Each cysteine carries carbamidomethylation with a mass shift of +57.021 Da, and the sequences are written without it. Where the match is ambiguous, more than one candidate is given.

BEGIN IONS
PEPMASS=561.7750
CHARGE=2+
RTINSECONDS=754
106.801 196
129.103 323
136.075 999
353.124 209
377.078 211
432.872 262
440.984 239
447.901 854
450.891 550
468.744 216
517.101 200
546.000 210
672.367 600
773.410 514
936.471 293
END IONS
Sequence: ADYTGPDKQK [90%]
PTMs: none
Error: +0.1 ppm
Cleavages seen: 3 of 9
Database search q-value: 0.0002
Neutral mass: 1121.535 Da
Residues whose order the peaks leave open: A1-D2, G5-K10
Fragment assignments:
ion	m/z
y_6	672.367
y_7 +T	773.410
y_8 +Y	936.471
y_8++	468.744
y_1-H2O	129.103
immonium Y	136.075

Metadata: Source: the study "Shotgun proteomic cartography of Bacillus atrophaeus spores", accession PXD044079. Organism of origin: Bacillus atrophaeus ATCC 9372. Sample conditions: strain: ATCC 9372; material: spores; extract: SDS-PAGE single band, trypsin digest. The sample was digested using trypsin. Instrument = Q Exactive HF.